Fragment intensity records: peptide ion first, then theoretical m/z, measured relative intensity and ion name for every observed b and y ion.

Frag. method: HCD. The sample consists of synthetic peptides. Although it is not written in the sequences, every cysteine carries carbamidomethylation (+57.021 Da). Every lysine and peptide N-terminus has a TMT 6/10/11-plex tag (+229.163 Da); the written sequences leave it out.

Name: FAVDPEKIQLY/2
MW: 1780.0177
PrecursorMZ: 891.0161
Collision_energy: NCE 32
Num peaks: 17
377.239 13 b1
448.276 16 b2
547.344 15 b3
623.366 18 b7 2+
662.371 100 b4
679.908 20 b8 2+
743.937 56 b9 2+
800.479 35 b10 2+
888.466 6 b6
893.566 9 y5
1022.608 2 y6
1119.661 83 y7
1234.688 12 y8
1245.724 2 b7
1333.756 6 y9
1358.808 2 b8
1404.794 8 y10

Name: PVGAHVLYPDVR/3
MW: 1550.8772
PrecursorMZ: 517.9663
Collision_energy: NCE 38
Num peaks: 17
175.119 13 y1
243.637 2 y4 2+
274.187 96 y2
346.208 100 b5 2+
389.214 2 y3
395.742 27 b6 2+
426.291 2 b2
452.284 6 b7 2+
483.313 10 b3
486.267 8 y4
533.816 1 b8 2+
554.350 46 b4
649.330 7 y5
691.409 9 b5
762.414 12 y6
790.477 1 b6
861.483 5 y7

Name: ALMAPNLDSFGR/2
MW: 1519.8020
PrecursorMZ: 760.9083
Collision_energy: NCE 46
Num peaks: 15
175.119 49 y1
232.140 10 y2
301.207 99 b1
379.209 7 y3
414.291 100 b2
466.241 79 y4
545.332 71 b3
581.268 5 y5
616.369 55 b4
694.352 4 y6
827.465 14 b6
905.448 10 y8
976.485 6 y9
1055.576 2 b8
1107.525 2 y10

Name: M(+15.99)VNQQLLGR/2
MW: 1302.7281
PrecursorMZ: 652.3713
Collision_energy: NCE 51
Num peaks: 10
175.119 100 y1
232.140 32 y2
345.224 24 y3
377.206 24 b1
458.309 19 y4
476.274 9 b2
590.317 10 b3
714.426 7 y6
828.469 7 y7
927.537 17 y8

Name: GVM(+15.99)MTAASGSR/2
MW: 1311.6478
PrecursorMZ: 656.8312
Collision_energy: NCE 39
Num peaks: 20
175.119 71 y1
262.151 7 y2
287.192 54 b1
319.172 16 y3
386.260 60 b2
406.204 11 y4
477.242 11 y5
533.295 13 b3
548.279 37 y6
649.326 100 y7
664.336 9 b4
765.384 10 b5
780.367 26 y8
836.421 14 b6
907.458 8 b7
927.402 5 y9
994.490 5 b8
1026.471 3 y10
1051.511 4 b9
1138.543 4 b10

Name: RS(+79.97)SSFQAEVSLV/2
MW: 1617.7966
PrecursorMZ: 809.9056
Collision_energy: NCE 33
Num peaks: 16
231.170 7 y2
318.202 3 y3
386.271 2 b1
417.271 1 y4
501.734 23 b6 2+
537.253 21 b7 2+
601.774 100 b8 2+
651.308 56 b9 2+
694.824 21 b10 2+
727.334 1 b4
751.366 11 b11 2+
874.402 3 b5
1002.461 2 b6
1073.498 2 b7
1202.540 2 b8
1301.609 2 b9

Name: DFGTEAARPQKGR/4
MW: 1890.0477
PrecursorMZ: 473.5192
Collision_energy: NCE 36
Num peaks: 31
175.119 24 y1
232.140 3 y2
272.175 4 y5 3+
295.203 3 y3 2+
324.208 2 y6 3+
345.197 43 b1
347.887 6 y7 3+
359.232 3 y4 2+
371.567 100 y8 3+
407.758 79 y5 2+
414.581 4 y9 3+
448.263 6 y10 3+
467.270 9 y11 3+
485.809 3 y6 2+
492.266 31 b2
516.293 67 y12 3+
521.328 5 y7 2+
539.280 13 b8 2+
549.287 63 b3
553.979 2 b11 3+
556.846 18 y8 2+
572.986 33 b12 3+
621.367 14 y9 2+
650.335 36 b4
671.891 10 y10 2+
700.402 35 y11 2+
773.936 24 y12 2+
779.377 43 b5
814.510 6 y5
850.414 8 b6
921.452 4 b7

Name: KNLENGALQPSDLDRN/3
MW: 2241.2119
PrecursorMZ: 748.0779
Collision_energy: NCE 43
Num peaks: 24
133.061 6 y1
289.162 45 y2
294.218 14 b1 2+
351.239 32 b2 2+
404.189 5 y3
407.781 18 b3 2+
472.302 50 b4 2+
517.273 47 y4
529.324 63 b5 2+
557.835 100 b6 2+
587.428 19 b1
593.353 62 b7 2+
632.300 6 y5
649.895 16 b8 2+
701.471 11 b2
713.925 6 b9 2+
719.332 14 y6
814.555 6 b3
816.385 38 y7
943.598 5 b4
944.443 3 y8
1114.662 8 b6
1128.564 2 y10
1185.699 9 b7